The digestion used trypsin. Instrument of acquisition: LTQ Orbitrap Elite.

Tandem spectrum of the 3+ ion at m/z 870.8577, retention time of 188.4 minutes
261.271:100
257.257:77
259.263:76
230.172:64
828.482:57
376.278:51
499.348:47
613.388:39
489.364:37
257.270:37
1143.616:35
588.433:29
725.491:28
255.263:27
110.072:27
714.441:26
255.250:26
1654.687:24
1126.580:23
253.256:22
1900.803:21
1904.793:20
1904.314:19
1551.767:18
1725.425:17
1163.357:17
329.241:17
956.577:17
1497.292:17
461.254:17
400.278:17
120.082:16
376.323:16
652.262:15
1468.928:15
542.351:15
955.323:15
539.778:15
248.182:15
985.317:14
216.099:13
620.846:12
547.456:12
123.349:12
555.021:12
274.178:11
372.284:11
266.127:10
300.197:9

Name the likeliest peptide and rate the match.
#1 [+229.1629]-VAVNTNISDLQIFLQHVIK[+229.1629]: 99%

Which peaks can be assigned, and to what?
110.072 = immonium H; 120.082 = immonium F; 230.172 = whole tag; 329.241 = b1; 372.284 = a2; 376.278 = y1; 400.278 = b2; 489.364 = y2; 499.348 = b3; 588.433 = y3; 613.388 = b4; 714.441 = b5; 725.491 = y4; 828.482 = b6; 1143.616 = b9

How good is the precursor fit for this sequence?
The mass error is +7.7 ppm, as the calculated m/z is 870.8510.

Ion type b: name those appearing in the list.
b1, b2, b3, b4, b5, b6 and b9.